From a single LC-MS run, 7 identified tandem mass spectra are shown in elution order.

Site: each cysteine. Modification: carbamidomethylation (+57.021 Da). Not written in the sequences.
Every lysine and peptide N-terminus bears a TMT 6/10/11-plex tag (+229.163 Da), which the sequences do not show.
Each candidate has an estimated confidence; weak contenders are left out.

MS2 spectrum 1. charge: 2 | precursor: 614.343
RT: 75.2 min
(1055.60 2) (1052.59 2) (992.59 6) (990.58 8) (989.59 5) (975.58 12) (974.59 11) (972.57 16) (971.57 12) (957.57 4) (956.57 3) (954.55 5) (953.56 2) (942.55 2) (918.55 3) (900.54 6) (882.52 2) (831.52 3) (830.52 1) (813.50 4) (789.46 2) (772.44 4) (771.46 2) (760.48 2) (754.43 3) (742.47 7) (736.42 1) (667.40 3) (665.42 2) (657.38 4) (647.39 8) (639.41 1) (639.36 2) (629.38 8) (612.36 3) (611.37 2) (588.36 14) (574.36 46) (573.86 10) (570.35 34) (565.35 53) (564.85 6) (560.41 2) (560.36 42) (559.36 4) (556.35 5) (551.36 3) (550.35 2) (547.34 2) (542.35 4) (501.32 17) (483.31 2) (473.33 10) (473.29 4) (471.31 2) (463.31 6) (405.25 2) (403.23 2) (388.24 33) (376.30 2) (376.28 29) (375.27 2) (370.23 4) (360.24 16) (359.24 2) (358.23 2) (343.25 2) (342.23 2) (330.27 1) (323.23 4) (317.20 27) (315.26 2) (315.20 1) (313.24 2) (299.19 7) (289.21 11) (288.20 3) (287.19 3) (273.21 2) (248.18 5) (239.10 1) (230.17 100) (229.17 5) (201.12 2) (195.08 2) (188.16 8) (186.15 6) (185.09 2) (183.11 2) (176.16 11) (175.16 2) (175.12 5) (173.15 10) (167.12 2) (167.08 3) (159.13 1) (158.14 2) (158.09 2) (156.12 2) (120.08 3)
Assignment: SALS[Phospho]PSK - high
Modifications: phosphorylation on S4
Chemical formula: C45[13C]8H93N10[15N]2O18P
Backbone bonds with an ion: 6 of 6
Precursor neutral mass: 1226.671 Da
Ions assigned: cleaved tag at 230.17, prec-H3PO4^2+ at 565.35, y3 at 560.36, b4-H3PO4 at 570.35, b2 at 388.24, y1 at 376.28, b1 at 317.20, b3 at 501.32, a2 at 360.24, a1 at 289.21, a3 at 473.33, y4-H3PO4 at 629.38, y5-H3PO4 at 742.47, y2 at 463.31, b2-H2O at 370.23, y3-H2O at 542.35, y6-H3PO4 at 813.50, b5-H3PO4 at 667.40, internal-PS-H2O at 167.08, b6-H3PO4 at 754.43, internal-PS at 185.09, b3-H2O at 483.31, y4-H3PO4^2+ at 315.20

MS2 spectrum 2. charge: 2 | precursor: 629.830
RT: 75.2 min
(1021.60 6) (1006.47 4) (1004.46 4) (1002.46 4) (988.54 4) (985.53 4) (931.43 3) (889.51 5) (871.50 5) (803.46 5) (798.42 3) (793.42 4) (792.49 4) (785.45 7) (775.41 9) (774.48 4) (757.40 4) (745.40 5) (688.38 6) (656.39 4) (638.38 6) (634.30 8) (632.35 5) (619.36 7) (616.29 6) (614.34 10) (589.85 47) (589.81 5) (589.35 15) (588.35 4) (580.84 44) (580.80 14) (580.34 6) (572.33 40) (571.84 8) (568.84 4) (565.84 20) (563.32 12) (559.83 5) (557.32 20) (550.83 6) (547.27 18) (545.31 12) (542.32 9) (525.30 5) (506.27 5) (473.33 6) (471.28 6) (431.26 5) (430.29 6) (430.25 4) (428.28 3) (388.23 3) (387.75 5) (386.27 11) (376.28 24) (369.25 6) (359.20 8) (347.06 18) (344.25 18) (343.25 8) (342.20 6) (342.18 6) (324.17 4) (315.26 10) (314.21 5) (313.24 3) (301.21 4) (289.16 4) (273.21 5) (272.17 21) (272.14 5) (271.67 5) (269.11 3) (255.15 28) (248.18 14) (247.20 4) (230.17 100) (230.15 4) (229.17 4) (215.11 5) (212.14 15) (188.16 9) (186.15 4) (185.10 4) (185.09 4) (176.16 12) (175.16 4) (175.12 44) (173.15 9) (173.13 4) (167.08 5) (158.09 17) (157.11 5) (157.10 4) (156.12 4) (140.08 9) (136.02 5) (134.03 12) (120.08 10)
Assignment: RSS[Phospho]LFSPR - fairly high; RS[Phospho]SLFSPR - very low
Localization is not certain.
Modifications: phosphorylation on S3
Chemical formula: C49[13C]4H89N15[15N]O17P
Backbone bonds with an ion: 6 of 7
Precursor neutral mass: 1257.645 Da
Ions assigned, assuming the first: cleaved tag at 230.17, prec-H3PO4^2+ at 580.84, y1 at 175.12, y2-NH3 at 255.15, y2 at 272.17, y1-NH3 at 158.09, b1 at 386.27, imm. F at 120.08, b3-H3PO4 at 542.32, y7-H3PO4 at 775.41, y3 at 359.20, y5 at 619.36, y6-H3PO4 at 688.38, y3-NH3 at 342.18, y4 at 506.27, b6-H3PO4 at 889.51, y1-H2O at 157.11

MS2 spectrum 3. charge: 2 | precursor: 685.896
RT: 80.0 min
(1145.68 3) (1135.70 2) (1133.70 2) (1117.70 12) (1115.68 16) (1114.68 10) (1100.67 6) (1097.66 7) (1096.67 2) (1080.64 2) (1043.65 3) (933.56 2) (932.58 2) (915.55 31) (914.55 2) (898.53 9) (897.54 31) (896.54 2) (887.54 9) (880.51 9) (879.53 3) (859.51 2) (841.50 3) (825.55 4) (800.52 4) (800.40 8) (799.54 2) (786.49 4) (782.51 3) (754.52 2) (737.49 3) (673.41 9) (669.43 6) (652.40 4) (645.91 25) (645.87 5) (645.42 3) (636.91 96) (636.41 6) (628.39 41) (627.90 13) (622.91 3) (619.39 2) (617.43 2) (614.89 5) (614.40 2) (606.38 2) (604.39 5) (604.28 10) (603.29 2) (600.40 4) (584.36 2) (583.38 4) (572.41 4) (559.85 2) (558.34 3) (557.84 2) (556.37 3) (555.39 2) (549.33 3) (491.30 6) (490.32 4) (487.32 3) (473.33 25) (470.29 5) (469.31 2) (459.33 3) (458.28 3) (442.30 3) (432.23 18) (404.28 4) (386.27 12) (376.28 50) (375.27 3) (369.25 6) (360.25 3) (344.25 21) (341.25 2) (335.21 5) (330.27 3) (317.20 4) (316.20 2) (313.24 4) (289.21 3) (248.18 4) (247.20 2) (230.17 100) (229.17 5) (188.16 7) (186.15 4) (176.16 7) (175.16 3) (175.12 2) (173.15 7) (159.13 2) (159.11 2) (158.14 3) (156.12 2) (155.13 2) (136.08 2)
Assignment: RTLS[Phospho]IDK - high
Modifications: phosphorylation on S4
Chemical formula: C51[13C]8H106N13[15N]2O19P
Backbone bonds with an ion: 6 of 6
Precursor neutral mass: 1369.777 Da
Ions assigned: cleaved tag at 230.17, prec-H3PO4^2+ at 636.91, y1 at 376.28, b6-H3PO4 at 897.54, b5-NH3^2+ at 432.23, b1 at 386.27, y6-H3PO4 at 887.54, y4-H3PO4 at 673.41, b4-H3PO4 at 669.43, y2 at 491.30, b2-NH3 at 470.29, y3 at 604.39, b4-H3PO4^2+ at 335.21, b3 at 600.40, y5-H3PO4 at 786.49, a3 at 572.41, b3-NH3 at 583.38, a2 at 459.33, b5-H3PO4 at 782.51, b2 at 487.32, b2-H2O at 469.31

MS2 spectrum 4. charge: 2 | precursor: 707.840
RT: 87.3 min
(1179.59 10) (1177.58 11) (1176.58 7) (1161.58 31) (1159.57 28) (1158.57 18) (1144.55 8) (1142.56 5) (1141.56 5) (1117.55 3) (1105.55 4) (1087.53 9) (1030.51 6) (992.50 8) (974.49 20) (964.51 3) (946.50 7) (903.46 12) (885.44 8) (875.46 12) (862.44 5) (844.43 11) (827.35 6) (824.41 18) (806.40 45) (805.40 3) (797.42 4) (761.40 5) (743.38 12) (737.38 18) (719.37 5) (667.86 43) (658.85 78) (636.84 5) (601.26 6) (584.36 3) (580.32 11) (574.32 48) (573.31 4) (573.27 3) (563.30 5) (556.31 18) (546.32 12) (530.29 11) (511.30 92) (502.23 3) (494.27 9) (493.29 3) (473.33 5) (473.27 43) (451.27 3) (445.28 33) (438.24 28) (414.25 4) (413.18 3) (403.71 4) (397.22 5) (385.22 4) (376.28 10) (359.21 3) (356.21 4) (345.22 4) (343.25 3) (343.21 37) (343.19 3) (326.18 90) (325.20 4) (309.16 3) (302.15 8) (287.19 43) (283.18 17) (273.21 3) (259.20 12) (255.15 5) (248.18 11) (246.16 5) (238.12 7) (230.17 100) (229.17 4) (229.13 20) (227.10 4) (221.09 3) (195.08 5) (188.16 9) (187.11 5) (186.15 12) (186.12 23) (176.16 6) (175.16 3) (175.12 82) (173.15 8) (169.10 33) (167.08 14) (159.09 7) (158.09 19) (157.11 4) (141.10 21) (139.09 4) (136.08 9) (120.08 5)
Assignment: GWTYS[Phospho]PAPAR - high
Modifications: phosphorylation on S5
Chemical formula: C59[13C]4H93N15[15N]O19P
Backbone bonds with an ion: 9 of 9
Precursor neutral mass: 1413.665 Da
Ions assigned: cleaved tag at 230.17, y5 at 511.30, y3-NH3 at 326.18, y1 at 175.12, prec-H3PO4^2+ at 658.85, b3 at 574.32, b5-H3PO4 at 806.40, b2 at 473.27, b1 at 287.19, y3 at 343.21, internal-PA at 169.10, a2 at 445.28, internal-PA-CO at 141.10, y2-NH3 at 229.13, b7-H3PO4 at 974.49, y1-NH3 at 158.09, b3-H2O at 556.31, b4 at 737.38, b6-H3PO4 at 903.46, a1 at 259.20, a3 at 546.32, y7-H3PO4 at 743.38, y8-H3PO4 at 844.43, y6-H3PO4 at 580.32, y5-NH3 at 494.27, imm. Y at 136.08, imm. W at 159.09, y9-H3PO4 at 1030.51, y4-NH3 at 397.22, y2 at 246.16, b4-H2O at 719.37, y1-H2O at 157.11, y4 at 414.25, y3-H2O at 325.20

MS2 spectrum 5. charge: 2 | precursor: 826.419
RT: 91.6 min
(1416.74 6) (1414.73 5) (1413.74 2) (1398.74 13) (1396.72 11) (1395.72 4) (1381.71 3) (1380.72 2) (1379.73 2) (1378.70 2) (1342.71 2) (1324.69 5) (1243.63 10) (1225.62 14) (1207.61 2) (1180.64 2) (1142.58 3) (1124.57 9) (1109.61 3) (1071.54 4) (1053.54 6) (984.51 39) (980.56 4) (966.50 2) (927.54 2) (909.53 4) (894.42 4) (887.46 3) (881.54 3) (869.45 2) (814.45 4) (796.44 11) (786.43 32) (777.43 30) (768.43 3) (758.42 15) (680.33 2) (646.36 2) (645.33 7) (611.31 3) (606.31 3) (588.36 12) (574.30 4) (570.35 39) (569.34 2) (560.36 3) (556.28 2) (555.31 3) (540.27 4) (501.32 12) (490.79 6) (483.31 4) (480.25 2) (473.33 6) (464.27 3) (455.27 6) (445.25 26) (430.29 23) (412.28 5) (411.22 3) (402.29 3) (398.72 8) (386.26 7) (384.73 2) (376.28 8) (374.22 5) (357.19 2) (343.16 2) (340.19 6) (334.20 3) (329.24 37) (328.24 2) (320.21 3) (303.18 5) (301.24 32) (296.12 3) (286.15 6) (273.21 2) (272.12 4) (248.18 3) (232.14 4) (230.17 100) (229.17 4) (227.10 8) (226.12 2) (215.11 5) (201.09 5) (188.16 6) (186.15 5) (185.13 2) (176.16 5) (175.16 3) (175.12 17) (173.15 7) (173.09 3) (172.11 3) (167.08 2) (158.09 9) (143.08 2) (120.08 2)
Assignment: VTAS[Phospho]PELAEAAAGR - high
Modifications: phosphorylation on S4
Chemical formula: C64[13C]4H116N18[15N]O26P
Backbone bonds with an ion: 13 of 13
Precursor neutral mass: 1650.823 Da
Ions assigned: cleaved tag at 230.17, b4-H3PO4 at 570.35, y10 at 984.51, b1 at 329.24, a1 at 301.24, prec-H3PO4^2+ at 777.43, y5 at 445.25, b2 at 430.29, y1 at 175.12, y8 at 758.42, y13-H3PO4 at 1225.62, b3 at 501.32, b6-H3PO4 at 796.44, y1-NH3 at 158.09, y12-H3PO4 at 1124.57, internal-PE at 227.10, y7 at 645.33, internal-PEL at 340.19, a3 at 473.33, y11-H3PO4 at 1053.54, y3-NH3 at 286.15, y4 at 374.22, b2-H2O at 412.28, internal-AE at 201.09, y3 at 303.18, y2-NH3 at 215.11, y2 at 232.14, b7-H3PO4 at 909.53, b3-H2O at 483.31, y6 at 574.30, b6 at 894.42, internal-AEA at 272.12, b8-H3PO4 at 980.56, internal-PELAE at 540.27, internal-PELAEA at 611.31, internal-PELA at 411.22, internal-TA at 173.09, y9 at 887.46, a2 at 402.29, b9-H3PO4 at 1109.61, internal-AEAA at 343.16, y9-H2O at 869.45, y6-H2O at 556.28, y4-NH3 at 357.19, y10-H2O at 966.50, internal-LA at 185.13, internal-AA at 143.08, b10-H3PO4 at 1180.64

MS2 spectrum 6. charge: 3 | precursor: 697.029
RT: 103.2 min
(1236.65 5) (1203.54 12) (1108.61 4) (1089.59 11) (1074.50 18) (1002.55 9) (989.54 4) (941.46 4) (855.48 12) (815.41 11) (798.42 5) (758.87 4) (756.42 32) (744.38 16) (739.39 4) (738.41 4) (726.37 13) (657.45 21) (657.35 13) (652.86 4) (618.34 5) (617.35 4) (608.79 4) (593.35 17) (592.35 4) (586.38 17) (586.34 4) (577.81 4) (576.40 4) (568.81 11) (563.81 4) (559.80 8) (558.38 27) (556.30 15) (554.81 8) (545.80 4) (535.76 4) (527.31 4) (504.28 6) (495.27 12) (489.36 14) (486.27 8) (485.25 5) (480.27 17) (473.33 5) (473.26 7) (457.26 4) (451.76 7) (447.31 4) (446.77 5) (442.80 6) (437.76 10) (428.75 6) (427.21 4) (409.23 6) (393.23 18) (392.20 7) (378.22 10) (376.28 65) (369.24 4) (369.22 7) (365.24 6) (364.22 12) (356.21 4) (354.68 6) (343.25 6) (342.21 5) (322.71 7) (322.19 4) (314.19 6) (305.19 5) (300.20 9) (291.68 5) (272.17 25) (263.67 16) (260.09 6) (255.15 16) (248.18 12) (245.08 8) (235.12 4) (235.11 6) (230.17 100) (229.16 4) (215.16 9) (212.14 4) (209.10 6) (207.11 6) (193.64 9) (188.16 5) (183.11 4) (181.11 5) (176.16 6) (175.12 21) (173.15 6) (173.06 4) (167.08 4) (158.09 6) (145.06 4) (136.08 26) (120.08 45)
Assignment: RAS[Phospho]TQFSFVYLAHPR - fairly high
Modifications: phosphorylation on S3
Chemical formula: C90[13C]4H143N25[15N]O26P
Backbone bonds with an ion: 12 of 14
Precursor neutral mass: 2088.065 Da
Ions assigned: cleaved tag at 230.17, imm. F at 120.08, y6 at 756.42, imm. Y at 136.08, y2 at 272.17, y1 at 175.12, y5 at 593.35, y4 at 480.27, y2-NH3 at 255.15, b3-H3PO4^2+ at 263.67, b7-H3PO4^2+ at 495.27, y7 at 855.48, y9 at 1089.59, b8-H3PO4^2+ at 568.81, b5-H3PO4^2+ at 378.22, y8 at 1002.55, b1^2+ at 193.64, y3-NH3 at 392.20, b6-H3PO4^2+ at 451.76, b4-H3PO4^2+ at 314.19, y3 at 409.23, y1-NH3 at 158.09, internal-YLAH at 485.25, b9-H3PO4^2+ at 618.34, y10 at 1236.65, internal-LAH at 322.19, b8-H2O^2+ at 608.79, y6-NH3 at 739.39, b7-H3PO4 at 989.54, b5^2+ at 427.21, b2^2+ at 229.16

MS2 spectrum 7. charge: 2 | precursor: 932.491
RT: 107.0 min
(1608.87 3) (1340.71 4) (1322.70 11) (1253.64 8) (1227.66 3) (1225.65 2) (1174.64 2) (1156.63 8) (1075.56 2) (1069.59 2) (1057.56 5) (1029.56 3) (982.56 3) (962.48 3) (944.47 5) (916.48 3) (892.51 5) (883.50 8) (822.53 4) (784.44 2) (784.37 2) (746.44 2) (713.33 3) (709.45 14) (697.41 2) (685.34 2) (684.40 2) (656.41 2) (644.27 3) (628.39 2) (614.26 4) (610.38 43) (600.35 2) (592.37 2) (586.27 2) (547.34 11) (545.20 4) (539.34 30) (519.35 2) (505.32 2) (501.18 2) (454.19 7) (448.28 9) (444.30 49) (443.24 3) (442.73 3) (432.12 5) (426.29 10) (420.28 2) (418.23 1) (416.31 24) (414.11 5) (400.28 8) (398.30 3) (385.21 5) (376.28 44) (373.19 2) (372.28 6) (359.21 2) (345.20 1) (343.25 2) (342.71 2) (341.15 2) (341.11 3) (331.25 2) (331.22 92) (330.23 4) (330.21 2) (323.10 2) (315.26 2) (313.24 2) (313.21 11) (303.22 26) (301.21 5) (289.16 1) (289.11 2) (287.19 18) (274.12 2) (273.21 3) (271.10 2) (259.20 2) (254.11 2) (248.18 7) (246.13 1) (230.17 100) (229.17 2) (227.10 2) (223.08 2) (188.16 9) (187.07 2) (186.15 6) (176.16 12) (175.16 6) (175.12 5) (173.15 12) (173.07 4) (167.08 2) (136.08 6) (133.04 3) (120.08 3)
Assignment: TLPSS[Phospho]SCLVAYK - fairly high
Modifications: phosphorylation on S5
Chemical formula: C74[13C]8H137N16[15N]2O26PS
Backbone bonds with an ion: 10 of 11
Precursor neutral mass: 1862.967 Da
Ions assigned: cleaved tag at 230.17, b1 at 331.22, b2 at 444.30, y1 at 376.28, y3 at 610.38, y2 at 539.34, a1 at 303.22, a2 at 416.31, y4 at 709.45, y10-H3PO4 at 1322.70, b2-H2O at 426.29, prec-H3PO4^2+ at 883.50, b9-H3PO4 at 1156.63, imm. Y at 136.08, b8-H3PO4 at 1057.56, b7-H3PO4 at 944.47, y5 at 822.53, imm. C(cam) at 133.04, y6 at 982.56, b10-H3PO4 at 1227.66, b6-H3PO4 at 784.44, b5-H3PO4 at 697.41, y7 at 1069.59, internal-CL at 274.12, b4 at 628.39, y9-H3PO4 at 1225.65, y3-H2O at 592.37, internal-CLV at 373.19, internal-CL-CO at 246.13

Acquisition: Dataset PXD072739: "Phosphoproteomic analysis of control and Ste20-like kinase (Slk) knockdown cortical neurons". Taxon: Mus musculus. The study asks which phosphorylation sites in mouse cortical neurons depend on the kinase SLK. Cultured neurons were transduced with control or shRNA against Slk lentivirus (5 replicates each), TMT10plex-labelled, combined, phospho-enriched and fractionated, so each run holds all conditions mixed. Conditions of this sample: material: cultured cortical neurons; time: 14-15 days in vitro; medium: Basal Medium Eagle with B-27, FBS, glucose, L-glutamine; extract: phosphopeptide enrichment; mixed conditions: control vector (channels 126-128C) and Slk knockdown shRNA (channels 129N-131). Proteins were digested with trypsin. For these measurements the instrument was Q Exactive and fragmentation was done by HCD.